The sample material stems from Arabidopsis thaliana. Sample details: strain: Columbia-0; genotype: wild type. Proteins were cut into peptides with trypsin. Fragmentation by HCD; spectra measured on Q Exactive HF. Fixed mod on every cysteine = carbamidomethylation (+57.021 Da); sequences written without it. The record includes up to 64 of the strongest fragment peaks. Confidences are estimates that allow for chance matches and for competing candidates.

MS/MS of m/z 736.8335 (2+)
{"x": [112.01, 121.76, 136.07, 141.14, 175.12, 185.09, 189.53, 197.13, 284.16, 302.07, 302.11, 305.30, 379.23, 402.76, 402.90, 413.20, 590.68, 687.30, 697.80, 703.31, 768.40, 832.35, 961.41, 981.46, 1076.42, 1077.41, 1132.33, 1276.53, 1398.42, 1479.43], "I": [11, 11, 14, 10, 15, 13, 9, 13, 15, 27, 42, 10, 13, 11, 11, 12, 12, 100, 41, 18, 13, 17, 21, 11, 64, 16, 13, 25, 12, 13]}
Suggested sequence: VPSIDEENGENGGR
Estimated probability: 0.99
Modifications: none
Calculated mass: 1471.6539 Da
Error: -1.0 ppm
Explained intensity: 53%
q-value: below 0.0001
Order not shown by the fragments: N8-G13
What each peak is: 175.12 -> y1, 703.31 -> y7, 832.35 -> y8, 961.41 -> y9, 1076.42 -> y10, 1276.53 -> y12, 687.30 -> y13²⁺, 197.13 -> b2, 284.16 -> b3, 379.23 -> b4-H2O, 185.09 -> internal-PS, 413.20 -> internal-PSID